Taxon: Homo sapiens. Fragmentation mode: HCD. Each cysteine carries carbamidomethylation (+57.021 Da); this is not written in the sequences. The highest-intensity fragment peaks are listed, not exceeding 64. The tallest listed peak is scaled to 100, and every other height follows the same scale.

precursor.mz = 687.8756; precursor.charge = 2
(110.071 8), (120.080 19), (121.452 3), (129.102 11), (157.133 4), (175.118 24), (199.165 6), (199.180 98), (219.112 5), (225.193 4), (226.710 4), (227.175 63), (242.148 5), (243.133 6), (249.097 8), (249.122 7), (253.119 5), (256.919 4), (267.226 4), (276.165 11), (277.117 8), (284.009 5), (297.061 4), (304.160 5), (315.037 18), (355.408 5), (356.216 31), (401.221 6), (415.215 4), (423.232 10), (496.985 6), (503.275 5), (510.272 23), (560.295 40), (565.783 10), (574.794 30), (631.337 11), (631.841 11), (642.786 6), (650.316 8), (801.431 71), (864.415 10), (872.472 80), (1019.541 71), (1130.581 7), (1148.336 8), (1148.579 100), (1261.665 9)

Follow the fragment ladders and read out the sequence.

A neutral mass of 1373.737 Da follows from the precursor at m/z 687.8756 with charge 2+.

y ions, from the C-terminus, starting at water plus a proton (19.018):
y1 175.118: +156.100 = R
y2 276.165: +101.047 = T
y3 423.232: +147.067 = F
y4 560.295: +137.063 = H
y6 801.431: +241.136 = a gap that could be L/I + Q
y7 872.472: +71.041 = A
y8 1019.541: +147.069 = F
y9 1148.579: +129.038 = E
y10 1261.665: +113.086 = L/I
Remaining mass between the last y ion and MH+: 113.08 = L/I

b series | from N-terminus | start H+ (1.007):
b2 227.175: +226.168 = possibly L/I + L/I
b3 356.216: +129.041 = E

These steps get as far as LLEFA[241.136 Da]HFTR, leaving the gaps open. Leu and Ile weigh the same, so both are written L.

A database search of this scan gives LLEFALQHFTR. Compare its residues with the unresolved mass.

241.136 Da is LQ, whose residues add up to 241.143.
Its calculated mass is 1373.746 Da, and the precursor gives 1373.737.

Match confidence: 0.90
Annotated peaks:
| m/z | ion |
|---|---|
| 110.071 | imm(H) |
| 120.080 | imm(F) |
| 175.118 | y1 |
| 199.180 | a2 |
| 219.112 | int FA |
| 227.175 | b2 |
| 242.148 | int LQ |
| 243.133 | int LE |
| 249.122 | int FT |
| 276.165 | y2 |
| 277.117 | int EF |
| 356.216 | b3 |
| 401.221 | y6 2+ |
| 423.232 | y3 |
| 510.272 | y8 2+ |
| 560.295 | y4 |
| 565.783 | y9-H2O 2+ |
| 574.794 | y9 2+ |
| 631.337 | y10 2+ |
| 631.841 | y10 2+ iso1 |
| 801.431 | y6 |
| 872.472 | y7 |
| 1019.541 | y8 |
| 1130.581 | y9-H2O |
| 1148.579 | y9 |
| 1261.665 | y10 |